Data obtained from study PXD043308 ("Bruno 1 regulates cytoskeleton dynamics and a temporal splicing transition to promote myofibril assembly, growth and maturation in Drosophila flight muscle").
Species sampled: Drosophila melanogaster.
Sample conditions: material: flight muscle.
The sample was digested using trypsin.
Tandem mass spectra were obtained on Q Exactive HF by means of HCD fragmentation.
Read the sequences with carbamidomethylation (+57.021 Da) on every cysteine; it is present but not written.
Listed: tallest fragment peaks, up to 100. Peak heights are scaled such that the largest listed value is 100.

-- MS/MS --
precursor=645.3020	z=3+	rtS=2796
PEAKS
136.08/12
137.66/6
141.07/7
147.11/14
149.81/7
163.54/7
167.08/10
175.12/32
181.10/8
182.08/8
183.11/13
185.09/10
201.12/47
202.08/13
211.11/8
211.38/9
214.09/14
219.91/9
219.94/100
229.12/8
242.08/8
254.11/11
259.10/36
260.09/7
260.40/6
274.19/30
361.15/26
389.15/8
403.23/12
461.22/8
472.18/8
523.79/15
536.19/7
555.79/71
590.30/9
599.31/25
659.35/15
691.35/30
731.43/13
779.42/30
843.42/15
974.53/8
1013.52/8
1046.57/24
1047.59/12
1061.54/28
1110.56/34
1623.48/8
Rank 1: SNGFM(ox)PSSPGIGM(ox)HVEVR
Estimated confidence: 0.99
Modifications: oxidation on M5 and oxidation on M13
Precursor mass error: +1.0 ppm
Bond coverage: 10 of 17
Precursor neutral mass: 1932.884 Da
Residues whose order the peaks leave open: S1-N2, F4-M5, P6-S7, G10-I11, G12-V15
Interpreted peaks:
mz,ion
175.12,y1
202.08,b2
242.08,b3-NH3
259.10,b3
274.19,y2
389.15,b4-NH3
403.23,y3
523.79,y10-CH4SO 2+
555.79,y10 2+
590.30,y11-H2O 2+
599.31,y11 2+
691.35,y13 2+
779.42,y7-CH4SO
843.42,y7
1013.52,y9